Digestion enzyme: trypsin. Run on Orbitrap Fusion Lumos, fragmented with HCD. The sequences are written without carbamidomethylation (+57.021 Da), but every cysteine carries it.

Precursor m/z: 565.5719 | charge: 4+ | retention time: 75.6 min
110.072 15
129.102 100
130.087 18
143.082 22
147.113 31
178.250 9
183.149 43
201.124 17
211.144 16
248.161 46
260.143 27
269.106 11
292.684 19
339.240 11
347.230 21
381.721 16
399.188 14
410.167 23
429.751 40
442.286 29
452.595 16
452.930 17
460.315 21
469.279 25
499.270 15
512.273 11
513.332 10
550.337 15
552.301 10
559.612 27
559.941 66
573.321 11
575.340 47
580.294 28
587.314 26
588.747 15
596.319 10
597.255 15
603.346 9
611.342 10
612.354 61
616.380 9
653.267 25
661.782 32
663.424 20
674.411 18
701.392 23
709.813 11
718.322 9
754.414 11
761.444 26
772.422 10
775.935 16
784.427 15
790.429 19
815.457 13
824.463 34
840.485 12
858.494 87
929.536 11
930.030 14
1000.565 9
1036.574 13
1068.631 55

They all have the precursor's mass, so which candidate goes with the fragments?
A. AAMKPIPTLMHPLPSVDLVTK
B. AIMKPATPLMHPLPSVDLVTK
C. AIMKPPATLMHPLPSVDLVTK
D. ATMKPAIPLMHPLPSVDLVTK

Option A: AAMKPIPTLMHPLPSVDLVTK.

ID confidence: very strong, 99%
What each peak is: 110.072 is Imm-H | 129.102 is y1-H2O | 130.087 is y1-NH3 | 143.082 is b2 | 147.113 is y1 | 183.149 is internal PI-CO | 201.124 is internal VT | 211.144 is internal PI | 248.161 is y2 | 260.143 is internal MK | 269.106 is internal MH | 339.240 is internal KPI | 347.230 is y3 | 399.188 is internal PSVD | 429.751 is y8 2+ | 460.315 is y4 | 499.270 is b5 | 512.273 is internal PSVDL | 575.340 is y5 | 580.294 is internal PTLMH | 587.314 is b11-H2O 2+ | 596.319 is b11 2+ | 603.346 is y11 2+ | 611.342 is internal PSVDLV | 612.354 is b6 | 674.411 is y6 | 701.392 is b13 2+ | 761.444 is y7 | 775.935 is y14 2+ | 784.427 is b15-H2O 2+ | 815.457 is y15-H2O 2+ | 824.463 is y15 2+ | 840.485 is y8-H2O | 858.494 is y8 | 929.536 is y17 2+ | 930.030 is y17 2+ M+1 | 1036.574 is b10-H2O | 1068.631 is y10